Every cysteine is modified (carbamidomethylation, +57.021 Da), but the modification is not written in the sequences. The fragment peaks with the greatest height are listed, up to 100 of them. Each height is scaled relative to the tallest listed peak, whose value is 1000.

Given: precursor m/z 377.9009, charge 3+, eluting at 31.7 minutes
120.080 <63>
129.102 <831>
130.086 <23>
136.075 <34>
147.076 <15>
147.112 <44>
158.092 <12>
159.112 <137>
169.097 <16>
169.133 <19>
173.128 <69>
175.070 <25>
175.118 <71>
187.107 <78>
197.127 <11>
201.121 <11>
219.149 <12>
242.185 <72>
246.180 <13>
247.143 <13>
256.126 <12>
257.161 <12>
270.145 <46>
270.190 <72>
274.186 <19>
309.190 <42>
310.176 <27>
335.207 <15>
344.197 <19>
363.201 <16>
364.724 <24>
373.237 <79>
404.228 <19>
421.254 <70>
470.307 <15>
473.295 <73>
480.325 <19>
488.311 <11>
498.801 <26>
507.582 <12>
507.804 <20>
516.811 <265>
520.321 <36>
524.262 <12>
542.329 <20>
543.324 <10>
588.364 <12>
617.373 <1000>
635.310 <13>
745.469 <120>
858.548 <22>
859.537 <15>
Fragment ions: 175.118 = y(1), 274.186 = y(2), 421.254 = y(3), 520.321 = y(4), 617.373 = y(5), 309.190 = y(5)(2+), 745.469 = y(6), 373.237 = y(6)(2+), 858.548 = y(7), 473.295 = y(8)(2+), 516.811 = y(9)(2+), 187.107 = b(2), 158.092 = y(1)-17, 257.161 = y(2)-17, 404.228 = y(3)-17, 364.724 = y(6)-17(2+), 507.804 = y(9)-18(2+), 169.097 = b(2)-18, 256.126 = b(3)-18, 159.112 = a(2), 147.076 = internal SS-28, 169.133 = internal PV-28, 173.128 = internal SL-28, 175.070 = internal SS, 197.127 = internal PV, 201.121 = internal SL, 219.149 = internal VF-28, 242.185 = internal LK, 247.143 = internal VF, 344.197 = internal PVF, 120.080 = F immonium
Peptide: VSSLKPVFVR
Match confidence: 99%
Formula: C53H90N14O13
Calculated mass: 1130.6812 Da
Protein match: Acetyl-CoA C-acetyltransferase (CELE_T02G5.7, Q22101)
Residues: 227-236
Organism: Caenorhabditis elegans

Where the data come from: The biological source of the sample is Caenorhabditis elegans. Recorded for this sample: material: embryos; treatment: heat stress (26 °C); extract: GFP-Trap immunoprecipitation. The digest was prepared with trypsin. Fragmentation: HCD; instrument: Orbitrap Exploris 480.